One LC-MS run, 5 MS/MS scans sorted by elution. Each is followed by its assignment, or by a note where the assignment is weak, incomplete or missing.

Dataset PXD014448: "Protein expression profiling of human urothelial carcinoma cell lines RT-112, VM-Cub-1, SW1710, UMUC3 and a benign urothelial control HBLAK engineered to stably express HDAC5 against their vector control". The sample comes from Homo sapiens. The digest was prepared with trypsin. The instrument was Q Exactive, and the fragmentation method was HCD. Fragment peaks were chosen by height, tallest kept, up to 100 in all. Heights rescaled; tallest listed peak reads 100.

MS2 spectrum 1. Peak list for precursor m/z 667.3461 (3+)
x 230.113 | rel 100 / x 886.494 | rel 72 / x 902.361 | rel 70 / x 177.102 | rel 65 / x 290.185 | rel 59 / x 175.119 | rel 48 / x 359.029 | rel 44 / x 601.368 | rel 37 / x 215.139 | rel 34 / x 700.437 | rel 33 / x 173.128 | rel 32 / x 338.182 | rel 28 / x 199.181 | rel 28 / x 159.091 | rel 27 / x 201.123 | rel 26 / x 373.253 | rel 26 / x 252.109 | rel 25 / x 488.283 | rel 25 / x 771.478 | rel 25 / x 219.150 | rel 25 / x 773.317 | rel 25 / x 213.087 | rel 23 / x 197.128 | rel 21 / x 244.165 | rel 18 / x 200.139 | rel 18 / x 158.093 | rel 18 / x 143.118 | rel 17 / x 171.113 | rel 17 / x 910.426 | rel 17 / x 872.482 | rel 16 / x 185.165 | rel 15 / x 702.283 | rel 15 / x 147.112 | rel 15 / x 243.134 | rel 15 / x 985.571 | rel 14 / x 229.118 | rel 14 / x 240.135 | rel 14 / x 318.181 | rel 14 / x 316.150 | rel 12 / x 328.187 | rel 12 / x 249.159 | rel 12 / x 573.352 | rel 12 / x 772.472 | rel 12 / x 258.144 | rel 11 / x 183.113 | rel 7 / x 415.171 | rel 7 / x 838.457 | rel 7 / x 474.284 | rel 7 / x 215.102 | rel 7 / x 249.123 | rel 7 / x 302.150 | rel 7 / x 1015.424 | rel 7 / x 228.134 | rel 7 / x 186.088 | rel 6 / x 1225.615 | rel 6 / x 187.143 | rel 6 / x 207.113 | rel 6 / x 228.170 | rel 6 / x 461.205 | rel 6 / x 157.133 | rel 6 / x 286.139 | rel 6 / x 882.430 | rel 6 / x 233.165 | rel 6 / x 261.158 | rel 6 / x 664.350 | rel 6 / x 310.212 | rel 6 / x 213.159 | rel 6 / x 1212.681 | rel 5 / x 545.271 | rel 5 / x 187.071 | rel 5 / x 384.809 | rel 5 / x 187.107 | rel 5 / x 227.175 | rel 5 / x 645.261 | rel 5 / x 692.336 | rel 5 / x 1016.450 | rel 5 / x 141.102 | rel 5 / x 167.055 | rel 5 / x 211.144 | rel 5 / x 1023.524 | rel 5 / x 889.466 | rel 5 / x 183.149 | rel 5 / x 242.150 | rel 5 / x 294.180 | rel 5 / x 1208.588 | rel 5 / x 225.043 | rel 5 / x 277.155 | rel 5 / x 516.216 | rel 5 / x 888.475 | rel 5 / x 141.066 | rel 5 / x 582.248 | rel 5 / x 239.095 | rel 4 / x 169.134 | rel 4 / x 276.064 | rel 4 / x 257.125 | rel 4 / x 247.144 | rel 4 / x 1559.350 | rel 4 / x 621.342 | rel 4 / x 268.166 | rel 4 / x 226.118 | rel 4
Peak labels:
| m/z | ion |
|---|---|
| 175.119 | y1 |
| 373.253 | y3 |
| 488.283 | y4 |
| 601.368 | y5 |
| 700.437 | y6 |
| 771.478 | y7 |
| 886.494 | y8 |
| 985.571 | y9 |
| 252.109 | b2 |
| 415.171 | b3 |
| 516.216 | b4 |
| 645.261 | b5 |
| 702.283 | b6 |
| 773.317 | b7 |
| 902.361 | b8 |
| 158.093 | y1-NH3 |
| 286.139 | internal VDA |
| 328.187 | internal LVD |
Putative peptide: (cam)-GHYTEGAELVDAVLDVVR, moderate, 65%; else GH(cam)YTEGAELVDAVLDVVR, very weak, 10%
The peaks do not settle the modification site.

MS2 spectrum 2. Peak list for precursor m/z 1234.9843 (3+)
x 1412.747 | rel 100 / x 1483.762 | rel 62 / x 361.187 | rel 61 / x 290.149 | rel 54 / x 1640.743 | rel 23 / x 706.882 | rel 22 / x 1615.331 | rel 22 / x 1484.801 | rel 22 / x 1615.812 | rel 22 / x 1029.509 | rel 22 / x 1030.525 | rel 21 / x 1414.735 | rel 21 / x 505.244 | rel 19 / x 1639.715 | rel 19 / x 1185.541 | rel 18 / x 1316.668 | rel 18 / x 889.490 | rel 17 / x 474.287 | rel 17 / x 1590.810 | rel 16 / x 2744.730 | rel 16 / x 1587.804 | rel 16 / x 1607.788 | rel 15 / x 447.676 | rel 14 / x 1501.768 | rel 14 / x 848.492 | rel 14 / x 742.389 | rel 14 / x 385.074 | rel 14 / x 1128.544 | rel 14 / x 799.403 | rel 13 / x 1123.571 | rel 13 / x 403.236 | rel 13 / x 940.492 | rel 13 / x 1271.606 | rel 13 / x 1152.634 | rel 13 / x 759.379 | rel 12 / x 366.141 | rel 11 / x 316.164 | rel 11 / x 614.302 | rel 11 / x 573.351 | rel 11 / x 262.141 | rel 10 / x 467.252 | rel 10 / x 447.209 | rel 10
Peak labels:
| m/z | ion |
|---|---|
| 262.141 | y2 |
| 474.287 | y4 |
| 573.351 | y5 |
| 889.490 | y8 |
| 1412.747 | y13 |
| 706.882 | y13 2+ |
| 1483.762 | y14 |
| 742.389 | y14 2+ |
| 290.149 | b3 |
| 361.187 | b4 |
| 1607.788 | b17 |
| 1501.768 | b31 2+ |
| 1615.331 | b33 2+ |
| 316.164 | internal PAF |
| 403.236 | internal AFAL |
Putative peptide: AAFALGGLGSGFASN(deam)REELSALVAPAFAHTSQVLVDK, weak, 60%; else AAFALGGLGSGFASNREELSALVAPAFAHTSQVLVDK isolated at M+1, very weak, 10%
Either deamidation, or the instrument picked a heavier isotope.

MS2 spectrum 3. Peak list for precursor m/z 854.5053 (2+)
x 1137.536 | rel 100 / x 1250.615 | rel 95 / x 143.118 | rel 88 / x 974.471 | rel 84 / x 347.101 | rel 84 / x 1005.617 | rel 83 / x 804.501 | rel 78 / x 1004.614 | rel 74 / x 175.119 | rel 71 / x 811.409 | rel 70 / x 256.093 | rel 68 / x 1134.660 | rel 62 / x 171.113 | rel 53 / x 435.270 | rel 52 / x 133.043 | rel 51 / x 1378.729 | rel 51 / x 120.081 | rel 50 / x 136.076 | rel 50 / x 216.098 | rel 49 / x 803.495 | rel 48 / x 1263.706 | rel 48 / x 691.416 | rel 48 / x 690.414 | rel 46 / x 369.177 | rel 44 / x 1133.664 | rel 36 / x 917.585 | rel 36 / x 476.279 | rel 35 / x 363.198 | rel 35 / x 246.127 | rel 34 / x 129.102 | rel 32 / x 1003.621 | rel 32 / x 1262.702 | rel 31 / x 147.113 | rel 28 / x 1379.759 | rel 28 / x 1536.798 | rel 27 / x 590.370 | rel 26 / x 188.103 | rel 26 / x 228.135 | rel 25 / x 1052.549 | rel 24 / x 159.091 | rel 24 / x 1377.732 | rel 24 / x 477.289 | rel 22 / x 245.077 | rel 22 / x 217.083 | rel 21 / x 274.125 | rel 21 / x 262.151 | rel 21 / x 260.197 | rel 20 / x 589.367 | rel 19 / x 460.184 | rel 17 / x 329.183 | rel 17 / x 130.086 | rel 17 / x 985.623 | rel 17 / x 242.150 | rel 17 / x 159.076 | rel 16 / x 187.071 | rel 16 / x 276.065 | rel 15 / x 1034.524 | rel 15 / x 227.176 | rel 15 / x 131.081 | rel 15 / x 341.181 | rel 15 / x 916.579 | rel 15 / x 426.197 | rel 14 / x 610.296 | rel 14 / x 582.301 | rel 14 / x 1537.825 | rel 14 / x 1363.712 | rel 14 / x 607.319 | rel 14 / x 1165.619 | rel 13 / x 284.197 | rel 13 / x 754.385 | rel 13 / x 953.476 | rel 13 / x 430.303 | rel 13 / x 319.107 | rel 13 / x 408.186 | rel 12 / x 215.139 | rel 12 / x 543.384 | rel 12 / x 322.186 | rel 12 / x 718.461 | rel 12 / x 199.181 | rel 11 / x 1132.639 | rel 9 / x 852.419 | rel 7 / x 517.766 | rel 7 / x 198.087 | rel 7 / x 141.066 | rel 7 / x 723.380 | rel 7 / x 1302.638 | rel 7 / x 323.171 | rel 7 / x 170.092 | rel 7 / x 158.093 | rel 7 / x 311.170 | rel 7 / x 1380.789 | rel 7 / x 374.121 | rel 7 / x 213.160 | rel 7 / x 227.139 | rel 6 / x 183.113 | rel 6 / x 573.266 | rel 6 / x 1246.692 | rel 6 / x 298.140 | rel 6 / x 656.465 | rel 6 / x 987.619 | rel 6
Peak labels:
| m/z | ion |
|---|---|
| 147.113 | y1 |
| 260.197 | y2 |
| 430.303 | y4 |
| 543.384 | y5 |
| 656.465 | y6 |
| 985.623 | y9 |
| 690.414 | y13 2+ |
| 216.098 | b2 |
| 329.183 | b3 |
| 610.296 | b6 |
| 723.380 | b7 |
| 852.419 | b8 |
| 953.476 | b9 |
| 1052.549 | b10 |
| 1165.619 | b11 |
| 129.102 | y1-H2O |
| 130.086 | y1-NH3 |
| 198.087 | b2-H2O |
| 311.170 | b3-H2O |
| 1034.524 | b10-H2O |
| 517.766 | b10-H2O 2+ |
| 188.103 | a2 |
| 582.301 | a6 |
Putative peptide: (cam)-SALSGHLETVILGLLK, very weak, 30%

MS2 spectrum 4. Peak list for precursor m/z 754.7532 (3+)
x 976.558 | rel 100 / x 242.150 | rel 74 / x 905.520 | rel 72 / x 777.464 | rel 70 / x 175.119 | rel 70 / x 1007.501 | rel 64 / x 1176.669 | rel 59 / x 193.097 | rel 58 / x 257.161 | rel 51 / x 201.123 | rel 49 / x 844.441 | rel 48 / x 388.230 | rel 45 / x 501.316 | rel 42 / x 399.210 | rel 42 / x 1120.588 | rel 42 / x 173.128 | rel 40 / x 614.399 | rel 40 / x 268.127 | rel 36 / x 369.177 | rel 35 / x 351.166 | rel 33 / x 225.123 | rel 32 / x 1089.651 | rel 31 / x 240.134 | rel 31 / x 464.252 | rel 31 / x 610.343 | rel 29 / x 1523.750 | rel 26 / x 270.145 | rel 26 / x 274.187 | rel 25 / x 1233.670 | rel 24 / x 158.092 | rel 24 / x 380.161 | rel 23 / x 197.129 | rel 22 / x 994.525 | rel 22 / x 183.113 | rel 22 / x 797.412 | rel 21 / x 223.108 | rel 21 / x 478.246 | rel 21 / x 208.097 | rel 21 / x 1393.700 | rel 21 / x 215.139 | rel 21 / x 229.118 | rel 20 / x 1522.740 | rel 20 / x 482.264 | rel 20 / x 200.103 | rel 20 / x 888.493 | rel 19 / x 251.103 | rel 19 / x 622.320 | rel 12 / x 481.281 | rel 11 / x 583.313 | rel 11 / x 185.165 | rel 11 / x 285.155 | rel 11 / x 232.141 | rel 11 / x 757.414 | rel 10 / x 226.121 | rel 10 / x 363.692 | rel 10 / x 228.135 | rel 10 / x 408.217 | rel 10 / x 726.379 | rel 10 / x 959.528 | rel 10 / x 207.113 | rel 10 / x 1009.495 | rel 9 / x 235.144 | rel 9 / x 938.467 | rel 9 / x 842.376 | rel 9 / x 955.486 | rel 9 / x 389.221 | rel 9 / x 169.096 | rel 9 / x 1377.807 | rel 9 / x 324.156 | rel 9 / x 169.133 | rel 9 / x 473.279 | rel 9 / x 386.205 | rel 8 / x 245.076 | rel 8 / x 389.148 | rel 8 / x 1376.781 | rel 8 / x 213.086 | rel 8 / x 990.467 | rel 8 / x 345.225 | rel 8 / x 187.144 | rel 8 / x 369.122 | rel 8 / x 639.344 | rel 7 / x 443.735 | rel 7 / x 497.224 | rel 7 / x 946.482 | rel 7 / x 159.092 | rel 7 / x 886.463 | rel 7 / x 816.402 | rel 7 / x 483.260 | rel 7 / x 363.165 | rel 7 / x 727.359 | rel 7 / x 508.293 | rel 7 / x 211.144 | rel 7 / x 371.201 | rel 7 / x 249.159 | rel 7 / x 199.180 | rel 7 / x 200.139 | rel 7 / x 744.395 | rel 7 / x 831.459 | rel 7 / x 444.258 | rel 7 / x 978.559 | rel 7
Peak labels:
| m/z | ion |
|---|---|
| 175.119 | y1 |
| 274.187 | y2 |
| 388.230 | y3 |
| 501.316 | y4 |
| 614.399 | y5 |
| 777.464 | y6 |
| 905.520 | y7 |
| 976.558 | y8 |
| 1089.651 | y9 |
| 1176.669 | y10 |
| 1376.781 | y12 |
| 285.155 | b2 |
| 386.205 | b3 |
| 744.395 | b7 |
| 886.463 | b9 |
| 371.201 | y3-NH3 |
| 888.493 | y7-NH3 |
| 959.528 | y8-NH3 |
| 268.127 | b2-NH3 |
| 369.177 | b3-NH3 |
| 481.281 | b4-H2O |
| 482.264 | b4-NH3 |
| 583.313 | b5-NH3 |
| 639.344 | b6-H2O |
| 726.379 | b7-H2O |
| 727.359 | b7-NH3 |
| 797.412 | b8-H2O |
| 955.486 | b10-H2O |
| 158.092 | a1 |
| 257.161 | a2 |
| 173.128 | internal VT-CO |
| 183.113 | internal VT-H2O |
| 187.144 | internal TI-CO |
| 197.129 | internal TI-H2O |
| 200.103 | internal AQ |
| 200.139 | internal IN-CO |
| 201.123 | internal VT |
| 215.139 | internal TI |
| 228.135 | internal IN |
| 363.165 | internal AQY |
Putative peptide: (cam)-QVTITGSAASISLAQYLINVR, weak, 50%

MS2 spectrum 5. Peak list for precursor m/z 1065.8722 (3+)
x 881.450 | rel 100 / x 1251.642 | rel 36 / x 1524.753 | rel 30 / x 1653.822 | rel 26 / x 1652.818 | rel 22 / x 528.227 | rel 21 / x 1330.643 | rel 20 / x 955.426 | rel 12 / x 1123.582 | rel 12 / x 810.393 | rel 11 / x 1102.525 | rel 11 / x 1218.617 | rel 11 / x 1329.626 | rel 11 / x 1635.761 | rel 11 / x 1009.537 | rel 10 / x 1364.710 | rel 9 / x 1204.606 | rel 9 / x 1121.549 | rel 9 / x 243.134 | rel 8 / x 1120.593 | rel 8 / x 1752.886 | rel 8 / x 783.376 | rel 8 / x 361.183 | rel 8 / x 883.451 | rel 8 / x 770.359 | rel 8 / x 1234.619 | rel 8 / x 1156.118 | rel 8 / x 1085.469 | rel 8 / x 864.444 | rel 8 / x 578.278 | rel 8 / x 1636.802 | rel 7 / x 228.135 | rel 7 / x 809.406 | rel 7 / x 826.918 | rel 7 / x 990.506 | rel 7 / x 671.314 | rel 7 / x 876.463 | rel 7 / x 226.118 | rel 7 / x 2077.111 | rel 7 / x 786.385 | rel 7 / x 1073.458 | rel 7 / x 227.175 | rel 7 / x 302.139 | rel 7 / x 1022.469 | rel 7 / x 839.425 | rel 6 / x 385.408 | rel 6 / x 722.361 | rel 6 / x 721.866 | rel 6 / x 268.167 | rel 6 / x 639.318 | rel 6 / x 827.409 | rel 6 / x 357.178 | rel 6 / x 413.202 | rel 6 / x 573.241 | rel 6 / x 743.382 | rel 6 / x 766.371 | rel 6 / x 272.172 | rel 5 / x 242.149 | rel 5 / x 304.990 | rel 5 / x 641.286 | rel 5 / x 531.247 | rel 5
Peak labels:
| m/z | ion |
|---|---|
| 361.183 | y3 |
| 671.314 | y5 |
| 881.450 | y7 |
| 1009.537 | y8 |
| 1123.582 | y9 |
| 1251.642 | y10 |
| 1364.710 | y11 |
| 1524.753 | y12 |
| 1652.818 | y13 |
| 826.918 | y13 2+ |
| 876.463 | y14 2+ |
| 990.506 | y16 2+ |
| 1120.593 | y18 2+ |
| 1156.118 | y19 2+ |
| 1234.619 | y10-NH3 |
| 1204.606 | y20-NH3 2+ |
| 1653.822 | b15-H2O |
| 228.135 | internal VQ |
| 242.149 | internal IQ |
| 243.134 | internal LE |
| 357.178 | internal LEN |
Putative peptide: EVKGDLENAFLN(deam)LVQC(cam)IQNKPLYFADR, weak, 50%; else EVKGDLENAFLNLVQ(deam)C(cam)IQNKPLYFADR, very weak, 35%
The peaks do not settle the modification site.
Protein's organism: Homo sapiens